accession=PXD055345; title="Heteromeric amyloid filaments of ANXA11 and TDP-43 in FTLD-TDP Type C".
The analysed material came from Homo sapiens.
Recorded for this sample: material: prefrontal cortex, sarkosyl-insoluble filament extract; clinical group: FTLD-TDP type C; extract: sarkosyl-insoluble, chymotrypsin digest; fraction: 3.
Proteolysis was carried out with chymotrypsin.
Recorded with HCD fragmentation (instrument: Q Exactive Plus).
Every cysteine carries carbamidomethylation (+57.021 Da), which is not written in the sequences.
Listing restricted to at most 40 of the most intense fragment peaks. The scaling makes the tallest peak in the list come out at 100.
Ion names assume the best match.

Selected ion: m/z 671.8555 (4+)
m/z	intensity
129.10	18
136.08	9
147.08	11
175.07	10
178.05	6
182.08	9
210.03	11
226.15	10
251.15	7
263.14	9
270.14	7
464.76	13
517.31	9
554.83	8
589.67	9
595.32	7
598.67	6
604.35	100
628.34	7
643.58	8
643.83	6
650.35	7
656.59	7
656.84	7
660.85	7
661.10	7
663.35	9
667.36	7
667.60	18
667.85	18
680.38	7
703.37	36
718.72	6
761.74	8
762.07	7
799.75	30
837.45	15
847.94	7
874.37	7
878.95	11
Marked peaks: 147.08 (a(2)+); 175.07 (b(2)+); 226.15 (PK internal); 270.14 (b(3)-H2O+); 464.76 (y(8)++); 517.31 (y(4)+); 604.35 (y(16)+++); 628.34 (y(5)-H2O+); 667.36 (precursor-H2O++++); 667.60 (precursor-NH3++++); 667.85 (precursor-NH3++++ isotope); 680.38 (y(18)+++); 703.37 (y(6)+); 718.72 (y(19)+++); 761.74 (y(20)+++); 799.75 (y(21)+++); 837.45 (y(22)+++); 874.37 (b(8)+); 878.95 (b(16)++)
Sequence: SSINEDIDPRRTAVTTPKGETRQL (90%)
PTMs: none; Chemical formula: C111H190N36O41; Theoretical neutral mass: 2683.3889 Da; Error: +1.5 ppm; Share of listed intensity explained: 66%; Bond coverage: 9 of 23; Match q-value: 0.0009; Protein's organism: Homo sapiens